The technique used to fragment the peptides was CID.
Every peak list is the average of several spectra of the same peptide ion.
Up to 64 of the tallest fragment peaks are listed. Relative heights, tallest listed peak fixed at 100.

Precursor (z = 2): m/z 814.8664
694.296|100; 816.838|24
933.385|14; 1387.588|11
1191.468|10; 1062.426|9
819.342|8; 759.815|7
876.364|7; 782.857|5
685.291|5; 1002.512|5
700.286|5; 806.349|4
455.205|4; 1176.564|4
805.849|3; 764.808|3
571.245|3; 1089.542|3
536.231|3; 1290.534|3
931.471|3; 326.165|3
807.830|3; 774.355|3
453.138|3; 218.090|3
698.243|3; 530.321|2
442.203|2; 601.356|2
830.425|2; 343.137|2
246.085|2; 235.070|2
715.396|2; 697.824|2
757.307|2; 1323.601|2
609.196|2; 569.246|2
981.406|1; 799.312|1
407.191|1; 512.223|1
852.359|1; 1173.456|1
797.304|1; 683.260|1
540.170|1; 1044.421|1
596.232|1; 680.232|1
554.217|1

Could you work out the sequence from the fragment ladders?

At charge 2+, a precursor m/z of 814.8664 gives a neutral mass of 1627.718 Da.

Start at 19.018 (water plus a proton) and follow the y series from the C-terminus:
y(n) 530.321: +511.303 = a stretch of undetermined residues
y(n) 601.356: +71.035 = A
y(n) 715.396: +114.040 = N
y(n) 830.425: +115.029 = D
y(n) 931.471: +101.046 = T
y(n) 1002.512: +71.041 = A
y(n) 1089.542: +87.030 = S
y(n) 1176.564: +87.022 = S
y(n) 1323.601: +147.037 = M(+15.99)
From the final y ion to the full peptide (MH+): 305.12 = a stretch of undetermined residues

b-ion series, N-terminus onward, starting at 1.007 (a proton):
b2 235.070: +234.063 = possibly C + M, or M(+15.99) + S (order not shown)
b4 453.138: +218.068 = possibly A + M(+15.99), or M + S (order not shown)
b5 540.170: +87.032 = S
b7 698.243: +158.073 = possibly A + S, or G + T (order not shown)

From b 235.070, y 1323.601 and the neutral mass: 71.06 = A

Combined: [234.063]AM(+15.99)SSATDNA[511.303]. These steps give only the mass of each gap.

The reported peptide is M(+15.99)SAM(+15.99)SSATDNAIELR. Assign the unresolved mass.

234.063 Da is M(+15.99)S, whose residues add up to 234.067.
511.303 Da is IELR, whose residues add up to 511.312.
Calculated mass 1627.718 Da; observed 1627.718 Da.

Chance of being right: 0.99
Annotation: b2 235.070; b4 453.138; y4 530.321; b5 540.170; y5 601.356; b6-H2O 609.196; b7-H2O 680.232; y13++ 697.824; b7 698.243; y6 715.396; parent-CH4SO++ 782.857; parent-H2O++ 805.849; parent-NH3++ 806.349; y7 830.425; y8 931.471; y9 1002.512; y10 1089.542; y11 1176.564; y12 1323.601